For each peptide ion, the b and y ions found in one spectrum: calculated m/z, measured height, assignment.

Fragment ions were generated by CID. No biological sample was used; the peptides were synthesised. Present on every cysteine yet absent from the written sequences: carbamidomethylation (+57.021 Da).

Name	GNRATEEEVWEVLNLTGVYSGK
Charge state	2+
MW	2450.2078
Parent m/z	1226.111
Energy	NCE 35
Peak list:
454.230 21.2 y4
500.258 3.0 b5
553.298 12.1 y5
575.827 1.5 y11++
610.320 25.8 y6
629.300 10.6 b6
640.348 3.0 y12++
651.291 3.0 b11++
700.826 7.6 b12++
711.367 36.4 y7
733.388 6.1 y13++
757.368 4.5 b13++
758.343 13.6 b7
814.389 3.0 b14++
824.451 27.3 y8
870.931 19.7 b15++
887.385 40.9 b8
911.965 4.5 y16++
921.455 7.6 b16++
938.494 80.3 y9
949.966 9.1 b17++
976.486 1.5 y17++
986.454 45.5 b9
999.500 15.1 b18++
1051.578 62.1 y10
1062.528 15.1 y19++
1081.032 6.1 b19++
1124.548 6.1 b20++
1140.579 30.3 y20++
1150.647 68.2 y11
1153.058 16.7 b21++
1172.533 100.0 b10
1197.600 56.1 y21++
1279.689 31.8 y12
1301.576 77.3 b11
1400.644 68.2 b12
1465.769 45.5 y13
1513.728 68.2 b13
1564.837 27.3 y14
1627.771 33.3 b14
1693.880 7.6 y15
1740.855 51.5 b15
1822.922 12.1 y16
1841.903 45.5 b16
1898.924 21.2 b17
1997.993 43.9 b18

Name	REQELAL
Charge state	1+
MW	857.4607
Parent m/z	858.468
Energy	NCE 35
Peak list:
286.151 20.6 b2
316.223 2.1 y3
414.210 18.6 b3
543.252 100.0 b4
573.324 3.1 y5
656.336 37.1 b5
727.373 88.7 b6

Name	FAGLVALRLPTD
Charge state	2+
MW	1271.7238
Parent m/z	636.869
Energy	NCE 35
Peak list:
219.113 5.0 b2
235.092 3.0 y2
276.134 14.0 b3
332.145 41.0 y3
357.711 6.0 y6++
389.218 20.0 b4
393.229 6.0 y7++
442.764 9.0 y8++
445.229 34.0 y4
471.300 6.0 b9++
488.287 38.0 b5
499.306 5.0 y9++
519.827 28.0 b10++
527.816 4.0 y10++
559.324 24.0 b6
563.335 34.0 y11++
570.350 24.0 b11++
601.330 52.0 y5
672.408 20.0 b7
714.414 34.0 y6
785.452 100.0 y7
828.509 41.0 b8
884.520 64.0 y8
941.593 96.0 b9
997.604 3.0 y9
1054.625 12.0 y10
1125.663 7.0 y11

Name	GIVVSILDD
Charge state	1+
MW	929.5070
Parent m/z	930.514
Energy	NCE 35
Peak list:
362.156 2.0 y3
369.250 3.0 b4
456.282 6.0 b5
475.240 2.0 y4
562.272 12.0 y5
569.366 32.0 b6
661.340 14.0 y6
682.450 42.0 b7
760.409 8.0 y7
797.477 100.0 b8
873.493 12.0 y8

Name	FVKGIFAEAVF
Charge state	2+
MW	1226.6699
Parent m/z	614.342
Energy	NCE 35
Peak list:
247.144 3.0 b2
265.155 6.0 y2
336.192 2.0 y3
375.239 6.0 b3
432.261 3.0 b4
446.750 10.0 b8++
465.234 5.0 y4
482.269 72.0 b9++
491.274 1.0 y9++
531.803 100.0 b10++
536.271 5.0 y5
545.345 16.0 b5
683.340 8.0 y6
692.413 10.0 b6
763.450 9.0 b7
796.424 12.0 y7
853.445 3.0 y8
892.493 15.0 b8
963.530 57.0 b9
981.540 7.0 y9
1062.598 21.0 b10